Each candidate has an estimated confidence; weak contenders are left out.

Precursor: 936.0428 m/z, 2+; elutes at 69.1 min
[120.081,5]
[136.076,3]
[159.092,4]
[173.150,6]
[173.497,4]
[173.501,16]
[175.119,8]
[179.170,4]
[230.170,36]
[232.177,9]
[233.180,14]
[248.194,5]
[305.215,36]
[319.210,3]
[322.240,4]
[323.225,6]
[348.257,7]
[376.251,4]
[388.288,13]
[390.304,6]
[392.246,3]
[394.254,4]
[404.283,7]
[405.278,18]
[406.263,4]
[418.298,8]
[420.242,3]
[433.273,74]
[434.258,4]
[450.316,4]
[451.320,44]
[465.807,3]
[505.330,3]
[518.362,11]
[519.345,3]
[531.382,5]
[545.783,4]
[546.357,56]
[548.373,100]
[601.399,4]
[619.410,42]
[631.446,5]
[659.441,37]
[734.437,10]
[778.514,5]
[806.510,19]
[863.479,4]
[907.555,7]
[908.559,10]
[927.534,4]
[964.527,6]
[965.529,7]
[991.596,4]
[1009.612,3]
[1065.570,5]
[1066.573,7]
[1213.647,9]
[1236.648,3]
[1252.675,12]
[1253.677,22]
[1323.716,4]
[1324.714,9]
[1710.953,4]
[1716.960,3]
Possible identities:
#1 [TMTpro]-QLLFTTEDAPK[TMTpro]	99%
Mods: a TMTpro tag on the N-terminus and a TMTpro tag on K11
Chemical formula: C73[13C]14H141N15[15N]4O25
Precursor mass error: +0.7 ppm
Share of listed intensity explained: 64%
Bond coverage: 10 of 10
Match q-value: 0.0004
Residues whose order the peaks leave open: none
What each peak is:
* 548.37 = y2
* 433.27 = b1
* 546.36 = b2
* 451.32 = y1
* 619.41 = y3
* 659.44 = b3
* 305.22 = tag ion
* 806.51 = b4
* 405.28 = a1
* 1252.68 = b8
* 518.36 = a2
* 734.44 = y4
* 907.56 = b5
* 965.53 = y6 iso1
* 964.53 = y6
* 1065.57 = y7
* 778.51 = a4
* 120.08 = immonium F
* 631.45 = a3
* 927.53 = p-NH3^2
* 601.40 = y3-H2O
* 863.48 = y5
* 1323.72 = b9

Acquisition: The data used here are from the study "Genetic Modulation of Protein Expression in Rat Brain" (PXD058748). Derived from Rattus norvegicus. Recorded for this sample: material: whole brain. Cleavage enzyme: trypsin. Instrument and fragmentation method: Orbitrap Fusion, HCD.